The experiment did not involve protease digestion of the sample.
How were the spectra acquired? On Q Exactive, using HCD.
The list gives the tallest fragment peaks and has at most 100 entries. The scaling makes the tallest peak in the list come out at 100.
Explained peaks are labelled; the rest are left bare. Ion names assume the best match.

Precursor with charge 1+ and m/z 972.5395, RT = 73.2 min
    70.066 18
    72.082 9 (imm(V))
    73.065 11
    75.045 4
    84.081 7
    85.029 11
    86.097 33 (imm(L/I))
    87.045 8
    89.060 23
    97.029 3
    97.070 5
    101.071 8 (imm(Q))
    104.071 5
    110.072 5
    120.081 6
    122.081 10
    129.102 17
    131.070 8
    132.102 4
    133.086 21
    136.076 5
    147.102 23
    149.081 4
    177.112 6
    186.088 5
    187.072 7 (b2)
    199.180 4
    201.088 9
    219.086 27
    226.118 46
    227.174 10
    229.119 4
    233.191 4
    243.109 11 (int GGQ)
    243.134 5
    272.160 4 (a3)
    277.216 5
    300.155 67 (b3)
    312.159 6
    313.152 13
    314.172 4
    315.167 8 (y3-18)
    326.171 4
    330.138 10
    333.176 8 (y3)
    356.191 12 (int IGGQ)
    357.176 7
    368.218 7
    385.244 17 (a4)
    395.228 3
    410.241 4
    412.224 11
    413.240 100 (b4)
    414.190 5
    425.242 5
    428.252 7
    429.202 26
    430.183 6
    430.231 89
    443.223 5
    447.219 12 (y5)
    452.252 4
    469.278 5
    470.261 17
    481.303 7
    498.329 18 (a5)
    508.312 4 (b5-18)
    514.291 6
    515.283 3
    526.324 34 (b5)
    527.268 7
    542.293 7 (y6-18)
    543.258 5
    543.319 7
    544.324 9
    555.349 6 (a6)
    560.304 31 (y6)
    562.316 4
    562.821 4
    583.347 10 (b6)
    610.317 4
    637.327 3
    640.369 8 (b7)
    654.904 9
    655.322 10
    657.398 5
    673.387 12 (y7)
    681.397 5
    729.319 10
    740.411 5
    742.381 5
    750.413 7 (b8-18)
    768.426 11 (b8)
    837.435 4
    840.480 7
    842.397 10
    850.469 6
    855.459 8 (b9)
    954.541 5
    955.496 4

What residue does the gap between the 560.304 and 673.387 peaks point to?
Between the peaks lies a gap of 113.083, matching leucine or isoleucine (L/I), for which the residue mass is 113.084.

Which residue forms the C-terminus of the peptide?
The residue is valine (V).

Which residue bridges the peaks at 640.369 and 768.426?
Gap of 128.057 observed, consistent with residue mass 128.059 for glutamine (Q).

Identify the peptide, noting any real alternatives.
GEILIGGQSV [very strong, 99%]